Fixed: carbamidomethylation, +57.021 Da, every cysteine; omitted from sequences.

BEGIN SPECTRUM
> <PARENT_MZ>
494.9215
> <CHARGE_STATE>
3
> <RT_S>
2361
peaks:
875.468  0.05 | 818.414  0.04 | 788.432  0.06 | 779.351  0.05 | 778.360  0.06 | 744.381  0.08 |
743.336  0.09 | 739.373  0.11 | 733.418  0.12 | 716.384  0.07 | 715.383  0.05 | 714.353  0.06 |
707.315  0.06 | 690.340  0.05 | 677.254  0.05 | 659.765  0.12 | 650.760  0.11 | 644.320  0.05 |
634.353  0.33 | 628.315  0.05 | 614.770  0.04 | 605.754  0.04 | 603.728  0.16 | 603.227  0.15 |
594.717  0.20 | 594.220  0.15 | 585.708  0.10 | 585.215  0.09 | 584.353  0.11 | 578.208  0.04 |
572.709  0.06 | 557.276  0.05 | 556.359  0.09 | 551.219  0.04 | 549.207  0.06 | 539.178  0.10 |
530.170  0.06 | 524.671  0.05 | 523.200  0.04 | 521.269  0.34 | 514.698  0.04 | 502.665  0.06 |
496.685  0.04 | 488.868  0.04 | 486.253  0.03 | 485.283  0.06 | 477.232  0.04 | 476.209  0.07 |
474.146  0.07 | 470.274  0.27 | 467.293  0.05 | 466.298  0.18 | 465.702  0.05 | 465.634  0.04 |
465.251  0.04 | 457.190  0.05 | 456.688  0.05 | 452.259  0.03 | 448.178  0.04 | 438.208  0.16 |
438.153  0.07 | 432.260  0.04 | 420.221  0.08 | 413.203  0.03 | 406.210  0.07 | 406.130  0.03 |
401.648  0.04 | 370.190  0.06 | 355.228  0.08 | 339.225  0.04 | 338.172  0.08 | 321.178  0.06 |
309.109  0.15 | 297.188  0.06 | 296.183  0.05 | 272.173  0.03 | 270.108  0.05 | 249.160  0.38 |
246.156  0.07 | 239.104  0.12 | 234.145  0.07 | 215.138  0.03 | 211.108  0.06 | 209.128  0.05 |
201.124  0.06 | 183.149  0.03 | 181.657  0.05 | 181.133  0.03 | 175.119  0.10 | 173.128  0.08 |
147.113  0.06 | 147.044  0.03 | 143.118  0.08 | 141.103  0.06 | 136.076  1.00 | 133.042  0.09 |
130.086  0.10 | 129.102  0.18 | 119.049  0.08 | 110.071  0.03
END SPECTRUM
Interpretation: TRVGAVCPGDPTPR (0.90)
Modifications: only the fixed ones
Theoretical neutral mass: 1481.7409 Da
Precursor mass error: +1.2 ppm
Intensity explained: 12%
Bond coverage: 6 of 13
Protein match: Cysteine--tRNA ligase (cysS, P9WFW1)
Protein positions: 329-342
Species: Mycobacterium tuberculosis
Neutral mass: 1481.743 Da
Peak labels: imm. C(cam) 133.042 | y1 175.119 | y2 272.173 | y7++ 370.190 | y4-H2O 452.259 | y4 470.274 | b5 485.283 | a6 556.359 | b6 584.353 | a7 716.384 | y7 739.373 | b7 744.381

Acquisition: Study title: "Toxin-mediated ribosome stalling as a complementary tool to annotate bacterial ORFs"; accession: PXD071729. Sample organism: Mycobacterium tuberculosis H37Rv. The sample was digested using trypsin. MS used: Orbitrap Eclipse.